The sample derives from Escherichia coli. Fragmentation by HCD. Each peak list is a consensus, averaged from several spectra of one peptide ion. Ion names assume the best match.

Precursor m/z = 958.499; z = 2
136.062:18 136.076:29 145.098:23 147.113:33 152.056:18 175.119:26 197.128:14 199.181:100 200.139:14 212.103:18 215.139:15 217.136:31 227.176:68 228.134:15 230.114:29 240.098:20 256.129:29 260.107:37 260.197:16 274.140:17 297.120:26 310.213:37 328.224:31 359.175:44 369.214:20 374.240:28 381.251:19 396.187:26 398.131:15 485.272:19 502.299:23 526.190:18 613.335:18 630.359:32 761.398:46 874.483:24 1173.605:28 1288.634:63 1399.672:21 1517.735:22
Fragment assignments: {"y1": 147.11, "int IT-H2O": 197.13, "a2": 199.18, "int NI-CO": 200.14, "int TQ-H2O": 212.10, "int IT": 215.14, "b2": 227.18, "int NI": 228.13, "int TQ": 230.11, "int TAT-H2O": 256.13, "int MQ": 260.11, "y2": 260.20, "int TAT": 274.14, "b3-H2O": 310.21, "b3": 328.22, "y3": 374.24, "b4-H2O": 381.25, "y4-NH3": 485.27, "y4": 502.30, "y5-NH3": 613.34, "y5": 630.36, "y6": 761.40, "y7": 874.48, "y10": 1173.61, "y11": 1288.63, "y12-NH3": 1399.67, "y13": 1517.74}
Top hit: LITATQN[Deamidated]GNQLMQQNIK (prob. 0.95); alternatively LITATENGNQLMQQNIK (prob. 0.05)
Bonds covered: 12 of 16